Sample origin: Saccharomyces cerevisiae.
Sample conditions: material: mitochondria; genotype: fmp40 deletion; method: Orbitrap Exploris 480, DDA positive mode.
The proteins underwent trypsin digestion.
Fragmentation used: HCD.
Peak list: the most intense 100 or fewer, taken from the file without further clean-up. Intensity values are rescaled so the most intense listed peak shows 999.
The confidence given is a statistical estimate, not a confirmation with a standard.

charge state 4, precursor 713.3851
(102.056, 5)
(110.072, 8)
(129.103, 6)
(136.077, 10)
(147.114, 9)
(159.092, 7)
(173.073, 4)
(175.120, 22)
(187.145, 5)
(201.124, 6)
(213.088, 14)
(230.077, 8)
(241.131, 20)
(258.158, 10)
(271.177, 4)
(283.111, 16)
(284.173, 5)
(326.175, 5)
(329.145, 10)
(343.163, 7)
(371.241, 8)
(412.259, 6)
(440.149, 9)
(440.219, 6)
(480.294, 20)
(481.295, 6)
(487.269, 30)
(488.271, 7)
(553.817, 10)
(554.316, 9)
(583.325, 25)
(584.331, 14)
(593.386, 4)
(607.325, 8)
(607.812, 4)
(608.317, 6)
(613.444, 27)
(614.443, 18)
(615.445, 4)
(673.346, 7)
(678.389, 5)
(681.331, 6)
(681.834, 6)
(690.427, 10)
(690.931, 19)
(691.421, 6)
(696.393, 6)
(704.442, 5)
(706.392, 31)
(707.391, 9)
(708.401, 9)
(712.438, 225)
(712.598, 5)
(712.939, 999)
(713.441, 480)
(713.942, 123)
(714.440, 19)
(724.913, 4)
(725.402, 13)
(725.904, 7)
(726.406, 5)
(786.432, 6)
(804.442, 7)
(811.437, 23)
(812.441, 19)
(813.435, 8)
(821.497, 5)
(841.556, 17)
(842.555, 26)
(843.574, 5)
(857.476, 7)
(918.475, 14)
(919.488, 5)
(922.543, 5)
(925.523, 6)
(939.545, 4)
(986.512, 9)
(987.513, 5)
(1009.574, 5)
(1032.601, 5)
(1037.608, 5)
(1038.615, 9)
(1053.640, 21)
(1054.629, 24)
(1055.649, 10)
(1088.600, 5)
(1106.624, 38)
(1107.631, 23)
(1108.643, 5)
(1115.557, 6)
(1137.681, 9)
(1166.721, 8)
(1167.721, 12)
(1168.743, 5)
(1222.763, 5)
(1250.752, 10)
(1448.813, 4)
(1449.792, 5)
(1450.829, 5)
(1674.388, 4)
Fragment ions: 147.114: y1 | 284.173: y2 | 480.294: y4 | 593.386: y5 | 821.497: y7 | 922.543: y8 | 1009.574: y9 | 1106.624: y10 | 553.817: y10++ | 607.325: b5 | 706.392: b6 | 918.475: b8 | 129.103: y1-H2O | 607.812: b11-H2O++ | 326.175: PDL internal | 329.145: VND internal | 343.163: ENV internal | 440.219: ENVP internal | 102.056: imm. E | 110.072: imm. H | 481.295: y4 M+1 | 554.316: y10++ M+1 | 707.391: b6 M+1 | 1107.631: y10 M+1 | 1108.643: y10 M+2
Best match: LLHENVPDLNSAVNDIPSTLDIPVHK (fairly confident, 90%)
Modified residues: none | Elemental formula: C126H204N34O41 | Calculated mass: 2849.4923 Da | Bond coverage: 11 of 25 | Protein's organism: Saccharomyces cerevisiae | Neutral mass: 2849.511 Da | Residues whose order the peaks leave open: L1-N5, P7-D8, L9-I16, L20-D21, P23-V24